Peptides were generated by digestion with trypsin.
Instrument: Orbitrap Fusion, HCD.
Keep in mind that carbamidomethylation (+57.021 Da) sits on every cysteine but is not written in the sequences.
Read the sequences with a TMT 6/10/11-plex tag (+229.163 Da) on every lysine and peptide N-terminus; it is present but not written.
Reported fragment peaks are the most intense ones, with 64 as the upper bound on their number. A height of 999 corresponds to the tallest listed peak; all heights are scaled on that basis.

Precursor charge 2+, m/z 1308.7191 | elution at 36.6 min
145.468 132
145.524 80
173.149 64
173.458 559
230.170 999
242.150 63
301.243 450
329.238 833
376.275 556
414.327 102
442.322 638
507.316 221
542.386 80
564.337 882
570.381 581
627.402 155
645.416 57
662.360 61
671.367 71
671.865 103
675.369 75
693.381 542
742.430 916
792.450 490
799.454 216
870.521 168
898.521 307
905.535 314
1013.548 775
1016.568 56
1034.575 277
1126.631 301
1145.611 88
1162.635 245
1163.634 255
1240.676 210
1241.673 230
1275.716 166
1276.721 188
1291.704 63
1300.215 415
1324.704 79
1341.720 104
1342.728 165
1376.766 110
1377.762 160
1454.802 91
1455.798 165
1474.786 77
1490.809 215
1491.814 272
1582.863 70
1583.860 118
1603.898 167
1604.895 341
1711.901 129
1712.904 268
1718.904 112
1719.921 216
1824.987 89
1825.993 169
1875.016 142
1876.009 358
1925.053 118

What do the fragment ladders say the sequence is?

The neutral mass calculated from the precursor m/z 1308.7191 and charge 2+ is 2615.424 Da.

y ladder (C-terminus first), start = water + proton (19.018):
y1 376.275: +357.257 = K(+229.16)
y2 507.316: +131.041 = M
y3 564.337: +57.021 = G
y4 693.381: +129.044 = E
y5 792.450: +99.069 = V
y6 905.535: +113.085 = L/I
y7 1034.575: +129.040 = E
y8 1162.635: +128.060 = Q
y9 1275.716: +113.081 = L/I
y10 1376.766: +101.050 = T
y11 1490.809: +114.043 = N
y12 1603.898: +113.089 = L/I
y? 1875.016: +271.118 = a mass that would fit D + R
How far from the last y ion to MH+? 741.41 = an unresolved gap

Here is the b series, read from the N-terminus and starting from a proton (1.007):
b1 329.238: +328.231 = V with the terminal +229.16
b2 442.322: +113.084 = L/I
b3 570.381: +128.059 = Q
b4 627.402: +57.021 = G
b5 742.430: +115.028 = D
b6 799.454: +57.024 = G
b7 898.521: +99.067 = V
b8 1013.548: +115.027 = D
b9 1126.631: +113.083 = L/I
b10 1240.676: +114.045 = N
b11 1341.720: +101.044 = T
b12 1454.802: +113.082 = L/I
b13 1582.863: +128.061 = Q
b14 1711.901: +129.038 = E
b15 1824.987: +113.086 = L/I

The match is the peptide VIQGDGVDINTLQEIVEGMK. Its calculated mass is 2615.425 Da. Telling L from I takes more than these masses.

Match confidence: 99%
Fragment assignments: 376.275 -> y1 | 507.316 -> y2 | 564.337 -> y3 | 693.381 -> y4 | 792.450 -> y5 | 905.535 -> y6 | 1034.575 -> y7 | 1162.635 -> y8 | 1275.716 -> y9 | 1376.766 -> y10 | 1490.809 -> y11 | 1603.898 -> y12 | 1718.904 -> y13 | 1875.016 -> y15 | 329.238 -> b1 | 442.322 -> b2 | 570.381 -> b3 | 627.402 -> b4 | 742.430 -> b5 | 799.454 -> b6 | 898.521 -> b7 | 1013.548 -> b8 | 1126.631 -> b9 | 1240.676 -> b10 | 1341.720 -> b11 | 1454.802 -> b12 | 1582.863 -> b13 | 1711.901 -> b14 | 1824.987 -> b15 | 675.369 -> y4-18 | 1016.568 -> y7-18 | 1145.611 -> y8-17 | 1324.704 -> b11-17 | 301.243 -> a1 | 414.327 -> a2 | 542.386 -> a3 | 870.521 -> a7 | 1300.215 -> prec-17^2 | 242.150 -> internal IQ | 230.170 -> whole tag | 1163.634 -> y8+i | 1241.673 -> b10+i | 1276.721 -> y9+i | 1342.728 -> b11+i | 1377.762 -> y10+i | 1491.814 -> y11+i | 1583.860 -> b13+i | 1719.921 -> y13+i | 1825.993 -> b15+i